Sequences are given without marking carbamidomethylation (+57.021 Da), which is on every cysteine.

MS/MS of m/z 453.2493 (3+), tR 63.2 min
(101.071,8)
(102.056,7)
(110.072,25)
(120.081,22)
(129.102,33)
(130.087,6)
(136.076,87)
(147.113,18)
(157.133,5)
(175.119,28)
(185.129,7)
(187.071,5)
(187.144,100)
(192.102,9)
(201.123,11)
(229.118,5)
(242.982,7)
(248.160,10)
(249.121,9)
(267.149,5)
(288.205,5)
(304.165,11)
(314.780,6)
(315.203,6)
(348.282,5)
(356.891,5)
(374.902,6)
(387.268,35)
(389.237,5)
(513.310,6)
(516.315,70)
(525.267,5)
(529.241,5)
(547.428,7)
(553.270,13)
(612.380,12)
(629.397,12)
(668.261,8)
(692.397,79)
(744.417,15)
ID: LAADTAADIEVLR
How sure: 0.99
PTMs: none
Molecular formula: C58H100N16O21
Monoisotopic mass: 1356.7249 Da
Mass error: +0.9 ppm
Intensity explained: 29%
Backbone bonds with an ion: 7 of 12
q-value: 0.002
Measured neutral mass: 1356.726 Da
Residues whose order the peaks leave open: L1-A2, A3-A7
Annotated peaks: 175.119 = y1, 288.205 = y2, 387.268 = y3, 516.315 = y4, 629.397 = y5, 315.203 = y5²⁺, 744.417 = y6, 185.129 = b2, 612.380 = y5-NH3, 525.267 = b6-H2O, 157.133 = a2, 102.056 = imm(E)

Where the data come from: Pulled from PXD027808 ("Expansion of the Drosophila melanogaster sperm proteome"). The biological material was derived from Drosophila melanogaster. Experimental condition: strain: w1118; material: sperm from seminal vesicles; time: 7 days old; medium: cornmeal medium. The digesting enzyme was trypsin. The data come from Q Exactive.